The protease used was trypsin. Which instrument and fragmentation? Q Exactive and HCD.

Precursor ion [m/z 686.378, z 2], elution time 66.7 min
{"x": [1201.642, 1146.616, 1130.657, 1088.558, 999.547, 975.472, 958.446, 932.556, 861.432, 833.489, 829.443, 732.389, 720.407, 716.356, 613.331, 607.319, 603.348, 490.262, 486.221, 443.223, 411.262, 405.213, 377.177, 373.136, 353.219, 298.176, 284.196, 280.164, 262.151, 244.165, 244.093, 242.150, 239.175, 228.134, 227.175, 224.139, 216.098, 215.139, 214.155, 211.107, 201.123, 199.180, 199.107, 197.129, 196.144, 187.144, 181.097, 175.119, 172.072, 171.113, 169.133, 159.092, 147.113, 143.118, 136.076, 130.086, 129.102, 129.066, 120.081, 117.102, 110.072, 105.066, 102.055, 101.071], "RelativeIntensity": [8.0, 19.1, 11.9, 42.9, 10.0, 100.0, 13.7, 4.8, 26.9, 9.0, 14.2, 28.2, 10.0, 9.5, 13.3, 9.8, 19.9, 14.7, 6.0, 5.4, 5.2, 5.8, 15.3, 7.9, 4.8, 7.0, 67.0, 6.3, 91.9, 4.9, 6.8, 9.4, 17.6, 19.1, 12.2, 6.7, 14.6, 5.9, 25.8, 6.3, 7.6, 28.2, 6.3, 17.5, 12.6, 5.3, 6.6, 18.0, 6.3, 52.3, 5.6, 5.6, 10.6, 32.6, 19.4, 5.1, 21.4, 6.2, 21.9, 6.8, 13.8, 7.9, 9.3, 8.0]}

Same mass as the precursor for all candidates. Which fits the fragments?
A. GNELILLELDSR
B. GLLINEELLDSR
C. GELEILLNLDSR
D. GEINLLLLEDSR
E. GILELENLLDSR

It is B, GLLINEELLDSR. Match counts for b and y ions: 6 for A, 12 for B, 4 for C, 4 for D and 9 for E.

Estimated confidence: very strong
Peaks accounted for: 175.119 is y1; 262.151 is y2; 377.177 is y3; 490.262 is y4; 603.348 is y5; 732.389 is y6; 861.432 is y7; 975.472 is y8; 1088.558 is y9; 1201.642 is y10; 171.113 is b2; 284.196 is b3; 958.446 is y8-NH3; 143.118 is a2; 199.180 is internal LL-CO; 216.098 is internal NE-CO; 227.175 is internal LL; 228.134 is internal IN; 244.093 is internal NE; 373.136 is internal NEE; 486.221 is internal INEE; 102.055 is imm E